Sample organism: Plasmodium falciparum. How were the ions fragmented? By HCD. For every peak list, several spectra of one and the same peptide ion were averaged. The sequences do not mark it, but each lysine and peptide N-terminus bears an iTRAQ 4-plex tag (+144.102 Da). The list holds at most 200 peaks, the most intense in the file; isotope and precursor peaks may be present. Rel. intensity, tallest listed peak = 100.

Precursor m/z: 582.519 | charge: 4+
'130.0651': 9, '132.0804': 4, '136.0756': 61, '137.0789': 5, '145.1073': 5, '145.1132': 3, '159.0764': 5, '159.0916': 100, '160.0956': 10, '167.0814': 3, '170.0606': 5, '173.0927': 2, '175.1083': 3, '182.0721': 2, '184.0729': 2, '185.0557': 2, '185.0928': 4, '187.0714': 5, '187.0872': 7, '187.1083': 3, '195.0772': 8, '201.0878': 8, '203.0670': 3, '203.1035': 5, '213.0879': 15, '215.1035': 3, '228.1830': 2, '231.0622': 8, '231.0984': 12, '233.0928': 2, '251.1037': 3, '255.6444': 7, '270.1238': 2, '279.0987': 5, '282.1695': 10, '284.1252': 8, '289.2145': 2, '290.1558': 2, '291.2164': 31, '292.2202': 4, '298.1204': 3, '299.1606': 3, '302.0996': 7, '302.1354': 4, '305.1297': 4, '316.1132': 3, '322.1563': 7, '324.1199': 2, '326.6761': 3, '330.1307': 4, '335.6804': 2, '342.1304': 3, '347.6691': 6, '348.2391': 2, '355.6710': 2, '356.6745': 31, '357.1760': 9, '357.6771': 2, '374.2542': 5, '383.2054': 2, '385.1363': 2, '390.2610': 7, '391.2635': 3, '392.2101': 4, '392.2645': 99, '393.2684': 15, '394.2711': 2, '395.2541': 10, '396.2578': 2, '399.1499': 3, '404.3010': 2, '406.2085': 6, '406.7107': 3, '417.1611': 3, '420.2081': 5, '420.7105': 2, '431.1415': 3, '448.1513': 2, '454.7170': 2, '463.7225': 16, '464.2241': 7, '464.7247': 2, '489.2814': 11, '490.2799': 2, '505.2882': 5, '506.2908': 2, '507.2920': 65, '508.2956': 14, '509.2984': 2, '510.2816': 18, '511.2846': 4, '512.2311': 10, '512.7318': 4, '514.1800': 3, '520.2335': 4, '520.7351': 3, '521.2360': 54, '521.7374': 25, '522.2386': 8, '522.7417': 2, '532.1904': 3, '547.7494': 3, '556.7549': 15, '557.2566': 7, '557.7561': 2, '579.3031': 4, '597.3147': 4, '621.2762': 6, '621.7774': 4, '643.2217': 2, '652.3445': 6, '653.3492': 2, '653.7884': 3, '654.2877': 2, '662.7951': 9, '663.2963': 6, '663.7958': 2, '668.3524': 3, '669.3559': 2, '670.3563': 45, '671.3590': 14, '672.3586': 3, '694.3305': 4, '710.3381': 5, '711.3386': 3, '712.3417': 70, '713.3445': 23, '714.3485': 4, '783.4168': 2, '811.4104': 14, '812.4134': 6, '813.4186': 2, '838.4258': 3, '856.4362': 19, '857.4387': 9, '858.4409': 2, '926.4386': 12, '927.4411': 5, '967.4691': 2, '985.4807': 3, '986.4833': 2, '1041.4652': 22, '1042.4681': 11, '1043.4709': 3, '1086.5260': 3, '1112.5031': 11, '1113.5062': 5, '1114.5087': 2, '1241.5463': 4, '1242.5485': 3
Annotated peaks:
291.2164 y1
392.2645 y2
507.2920 y3
670.3563 y4
335.6804 y4++
856.4362 y5
985.4807 y6
1086.5260 y7
282.1695 b1
395.2541 b2
510.2816 b3
255.6444 b3++
597.3147 b4
299.1606 b4++
712.3417 b5
356.6745 b5++
811.4104 b6
406.2085 b6++
926.4386 b7
463.7225 b7++
1041.4652 b8
521.2360 b8++
1112.5031 b9
556.7549 b9++
1241.5463 b10
621.2762 b10++
374.2542 y2-H2O
489.2814 y3-H2O
652.3445 y4-H2O
326.6761 y4-H2O++
838.4258 y5-H2O
420.2081 y5-NH3++
967.4691 y6-H2O
579.3031 b4-H2O
290.1558 b4-H2O++
694.3305 b5-H2O
347.6691 b5-H2O++
454.7170 b7-H2O++
512.2311 b8-H2O++
547.7494 b9-H2O++
662.7951 b11-H2O++
783.4168 a6
159.0764 internal DA-CO
173.0927 internal AE-CO
185.0557 internal DS-H2O
187.0714 internal DA
187.1083 internal DV-CO
201.0878 internal AE
203.0670 internal DS
203.1035 internal ET-CO
213.0879 internal ET-H2O
215.1035 internal DV
231.0622 internal DD
231.0984 internal ET
251.1037 internal YD-CO
279.0987 internal YD
284.1252 internal SDV-H2O
302.0996 internal DDA
302.1354 internal SDV
316.1132 internal DAE
330.1307 internal DVD
417.1611 internal DSDV
431.1415 internal DDAE
136.0756 immonium Y
159.0916 immonium W
145.1073 tag ion
137.0789 immonium Y isotope
160.0956 immonium W isotope
292.2202 y1 isotope
357.1760 b5++ isotope
357.6771 b5++ 2nd isotope
393.2684 y2 isotope
394.2711 y2 2nd isotope
396.2578 b2 isotope
406.7107 b6++ isotope
420.7105 y5-NH3++ isotope
464.2241 b7++ isotope
464.7247 b7++ 2nd isotope
490.2799 y3-H2O isotope
508.2956 y3 isotope
509.2984 y3 2nd isotope
511.2846 b3 isotope
512.7318 b8-H2O++ isotope
521.7374 b8++ isotope
522.2386 b8++ 2nd isotope
522.7417 b8++ 3rd isotope
557.2566 b9++ isotope
557.7561 b9++ 2nd isotope
621.7774 b10++ isotope
653.3492 y4-H2O isotope
663.2963 b11-H2O++ isotope
663.7958 b11-H2O++ 2nd isotope
671.3590 y4 isotope
672.3586 y4 2nd isotope
713.3445 b5 isotope
714.3485 b5 2nd isotope
812.4134 b6 isotope
813.4186 b6 2nd isotope
857.4387 y5 isotope
858.4409 y5 2nd isotope
927.4411 b7 isotope
986.4833 y6 isotope
1042.4681 b8 isotope
1043.4709 b8 2nd isotope
1113.5062 b9 isotope
1114.5087 b9 2nd isotope
1242.5485 b10 isotope
Top hit: HIDSDVDDAETEWYDTK [confident, 99%]
Formula: C95[13C]6H147N23[15N]2O38
Calculated monoisotopic mass: 2326.0481 Da
Intensity explained: 89%
Cleavages seen: 16 of 16
Order not fixed by the main ion series: none